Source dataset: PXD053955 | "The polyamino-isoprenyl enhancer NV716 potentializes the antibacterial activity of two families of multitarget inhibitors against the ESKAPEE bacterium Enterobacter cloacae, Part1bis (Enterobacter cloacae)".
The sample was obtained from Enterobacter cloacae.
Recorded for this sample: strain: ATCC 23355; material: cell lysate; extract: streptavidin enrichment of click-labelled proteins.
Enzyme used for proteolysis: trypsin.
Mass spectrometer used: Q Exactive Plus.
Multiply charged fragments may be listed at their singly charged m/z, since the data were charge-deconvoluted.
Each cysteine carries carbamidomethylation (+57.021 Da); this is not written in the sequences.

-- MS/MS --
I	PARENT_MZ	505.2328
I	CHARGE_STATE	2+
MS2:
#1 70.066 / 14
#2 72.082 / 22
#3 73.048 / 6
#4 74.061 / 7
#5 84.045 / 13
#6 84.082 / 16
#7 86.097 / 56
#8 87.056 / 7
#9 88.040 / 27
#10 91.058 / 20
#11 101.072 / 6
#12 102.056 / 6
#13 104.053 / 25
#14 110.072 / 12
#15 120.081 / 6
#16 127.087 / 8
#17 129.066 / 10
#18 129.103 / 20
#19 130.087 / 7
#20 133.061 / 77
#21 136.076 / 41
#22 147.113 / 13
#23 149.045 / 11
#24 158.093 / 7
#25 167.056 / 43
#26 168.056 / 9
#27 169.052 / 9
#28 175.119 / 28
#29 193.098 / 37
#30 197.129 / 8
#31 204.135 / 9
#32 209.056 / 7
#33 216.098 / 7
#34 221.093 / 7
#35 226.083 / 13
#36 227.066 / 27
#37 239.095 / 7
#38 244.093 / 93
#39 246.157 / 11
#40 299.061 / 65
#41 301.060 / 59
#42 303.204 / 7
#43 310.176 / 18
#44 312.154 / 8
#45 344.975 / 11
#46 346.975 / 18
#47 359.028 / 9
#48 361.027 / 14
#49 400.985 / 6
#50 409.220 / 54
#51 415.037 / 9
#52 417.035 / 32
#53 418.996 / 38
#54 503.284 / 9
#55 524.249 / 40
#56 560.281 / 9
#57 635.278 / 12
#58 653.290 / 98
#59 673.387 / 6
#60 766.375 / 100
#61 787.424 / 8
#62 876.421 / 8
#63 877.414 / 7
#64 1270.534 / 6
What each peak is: immonium E-H2O 84.045, immonium L/I 86.097, a(1) 88.040, immonium Q 101.072, immonium E 102.056, immonium Y 136.076, y(1)-NH3 158.093, y(1) 175.119, a(2) 216.098, b(2)-H2O 226.083, b(2)-NH3 227.066, b(2) 244.093, y(2) 246.157, y(3) 409.220, y(4) 524.249, y(5)-H2O 635.278, y(5) 653.290, y(6) 766.375, y(7)-H2O 876.421, y(7)-NH3 877.414
Likeliest peptide: DQIEDYAR
Confidence in the match: 0.99
Also possible: none
Precursor error: -0.2 ppm; Explained intensity: 47%; Backbone bonds with an ion: 6 of 7; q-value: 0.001; From protein: Methionine synthase (metH, A0A7H8UA85); Residues: 1198-1205; Species: Enterobacter cloacae; Order not fixed by the main ion series: D1-Q2